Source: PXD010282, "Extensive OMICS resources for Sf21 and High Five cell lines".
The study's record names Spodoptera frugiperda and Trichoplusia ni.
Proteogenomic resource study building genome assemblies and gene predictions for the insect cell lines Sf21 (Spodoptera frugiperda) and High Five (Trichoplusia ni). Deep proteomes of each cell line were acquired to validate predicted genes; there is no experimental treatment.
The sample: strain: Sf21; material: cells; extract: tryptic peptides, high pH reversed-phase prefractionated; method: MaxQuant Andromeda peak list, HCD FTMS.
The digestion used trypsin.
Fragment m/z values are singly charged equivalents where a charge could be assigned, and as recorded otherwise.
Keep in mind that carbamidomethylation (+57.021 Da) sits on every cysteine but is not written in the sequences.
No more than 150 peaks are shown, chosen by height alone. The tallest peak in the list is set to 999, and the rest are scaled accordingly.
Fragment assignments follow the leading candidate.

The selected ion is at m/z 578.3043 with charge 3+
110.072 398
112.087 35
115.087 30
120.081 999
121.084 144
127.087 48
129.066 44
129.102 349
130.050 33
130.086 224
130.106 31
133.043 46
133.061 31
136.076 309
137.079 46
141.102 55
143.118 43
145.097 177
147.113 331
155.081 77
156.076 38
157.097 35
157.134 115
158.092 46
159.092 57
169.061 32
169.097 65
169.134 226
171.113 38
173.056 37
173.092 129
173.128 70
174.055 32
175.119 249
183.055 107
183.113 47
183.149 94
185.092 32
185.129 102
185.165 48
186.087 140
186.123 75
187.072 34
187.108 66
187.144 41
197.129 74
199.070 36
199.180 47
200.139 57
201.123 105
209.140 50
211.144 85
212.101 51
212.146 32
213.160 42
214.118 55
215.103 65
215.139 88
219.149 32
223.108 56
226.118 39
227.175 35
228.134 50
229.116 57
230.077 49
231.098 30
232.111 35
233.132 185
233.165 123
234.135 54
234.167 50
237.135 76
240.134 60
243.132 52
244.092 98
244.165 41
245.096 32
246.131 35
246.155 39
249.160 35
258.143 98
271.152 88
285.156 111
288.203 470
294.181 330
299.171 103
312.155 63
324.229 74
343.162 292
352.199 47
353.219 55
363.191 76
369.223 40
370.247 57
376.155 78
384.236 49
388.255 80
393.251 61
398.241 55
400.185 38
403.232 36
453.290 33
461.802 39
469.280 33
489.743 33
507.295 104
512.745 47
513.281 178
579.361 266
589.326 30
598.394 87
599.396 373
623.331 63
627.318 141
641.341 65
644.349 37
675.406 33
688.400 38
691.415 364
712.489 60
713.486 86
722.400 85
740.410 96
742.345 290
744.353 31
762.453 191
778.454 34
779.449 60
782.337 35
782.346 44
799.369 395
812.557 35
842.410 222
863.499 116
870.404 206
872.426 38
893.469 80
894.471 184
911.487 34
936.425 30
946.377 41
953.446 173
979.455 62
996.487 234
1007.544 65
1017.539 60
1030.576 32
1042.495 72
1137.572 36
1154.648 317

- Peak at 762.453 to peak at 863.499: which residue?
  A gap of 101.046 fits threonine (T), residue mass 101.048.

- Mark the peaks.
  147.11 y1+, 294.18 y2+, 393.25 y3+, 197.13 y3++, 507.30 y4+, 691.42 y6+, 762.45 y7+, 863.50 y8+, 271.15 b2+, 384.24 b3+, 513.28 b4+, 627.32 b5+, 742.35 b6+, 799.37 b7+, 400.19 b7++, 870.40 b8+, 1042.50 b10+, 129.10 y1-H2O+, 130.09 y1-NH3+, 782.35 b7-NH3+, 953.45 b9-H2O+, 512.75 b10-H2O++, 1137.57 b11-H2O+, 842.41 a8+, 244.09 int DGA, 285.16 int ANV, 299.17 int LAN, 398.24 int LANV, 112.09 imm(R-NH3), 120.08 imm(F), 121.08 imm(F) isotope, 130.11 y1-H2O+ isotope, 245.10 int DGA isotope

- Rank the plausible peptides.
  #1 NRLENDGATALANVFK (near certain, 99%)